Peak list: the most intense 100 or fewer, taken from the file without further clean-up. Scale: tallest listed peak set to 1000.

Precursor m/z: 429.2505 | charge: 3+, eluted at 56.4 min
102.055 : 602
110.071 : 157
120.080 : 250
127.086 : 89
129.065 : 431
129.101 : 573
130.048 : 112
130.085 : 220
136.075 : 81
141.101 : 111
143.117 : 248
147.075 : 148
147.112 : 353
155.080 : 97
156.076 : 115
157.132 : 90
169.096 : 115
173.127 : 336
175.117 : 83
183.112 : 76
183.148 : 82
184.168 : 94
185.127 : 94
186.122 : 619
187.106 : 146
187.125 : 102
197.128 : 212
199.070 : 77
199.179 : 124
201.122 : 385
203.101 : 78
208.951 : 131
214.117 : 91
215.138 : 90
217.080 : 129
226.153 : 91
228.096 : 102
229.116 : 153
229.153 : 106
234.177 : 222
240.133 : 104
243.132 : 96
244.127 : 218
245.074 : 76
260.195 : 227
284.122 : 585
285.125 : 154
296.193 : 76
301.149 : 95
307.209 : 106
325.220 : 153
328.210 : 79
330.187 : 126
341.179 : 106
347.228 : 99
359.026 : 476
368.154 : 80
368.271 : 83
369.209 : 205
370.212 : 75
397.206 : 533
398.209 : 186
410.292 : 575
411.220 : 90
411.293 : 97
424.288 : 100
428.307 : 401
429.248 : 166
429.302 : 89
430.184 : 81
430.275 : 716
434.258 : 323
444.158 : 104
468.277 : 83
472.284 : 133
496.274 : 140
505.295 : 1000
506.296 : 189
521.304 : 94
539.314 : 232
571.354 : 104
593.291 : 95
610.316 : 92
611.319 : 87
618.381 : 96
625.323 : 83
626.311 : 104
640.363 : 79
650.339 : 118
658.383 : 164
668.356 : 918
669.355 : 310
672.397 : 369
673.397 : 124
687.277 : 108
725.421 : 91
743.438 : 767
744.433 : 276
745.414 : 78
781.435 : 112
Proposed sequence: KPVVDEIASSIK [99%]
PTMs: none
Elemental formula: C57H100N14O19
Calculated mass: 1284.7289 Da
Error: +0.6 ppm
Matched intensity: 31%
Cleavages seen: 10 of 11
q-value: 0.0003
Species: Blautia producta
Observed mass: 1284.730 Da
Order not shown by the fragments: K1-P2
Identified fragments:
102.055 immonium E
129.101 y1-H2O
130.085 y1-NH3
147.112 y1
226.153 b2
260.195 y2
296.193 internal PVV
307.209 b3-H2O
325.220 b3
347.228 y3
411.220 internal PVVD
424.288 b4
429.248 p 3+
434.258 y4
505.295 y5
506.296 y5 13C
521.304 b5-H2O
539.314 b5
618.381 y6
640.363 a6
668.356 b6
669.355 b6 13C
781.435 b7

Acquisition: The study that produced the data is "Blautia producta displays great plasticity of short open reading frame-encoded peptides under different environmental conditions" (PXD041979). The sample was sourced from Blautia producta ATCC 27340 = DSM 2950. These conditions combined YCFA or BHI medium, different pH values and supplements (yeast extract, short-chain fatty acids or LPS). Full proteomes and low-molecular-weight fractions (after acidic or basic depletion of large proteins) were analysed by bottom-up proteomics, and two conditions were also analysed by top-down proteomics. The sample: strain: DSM 2950; genome: CP039126; material: cells; time: exponential phase; medium: YCFA; extract: low-molecular-weight fraction, basic depletion (ACN/TEAB). The digest was prepared with trypsin. Fragmentation by HCD.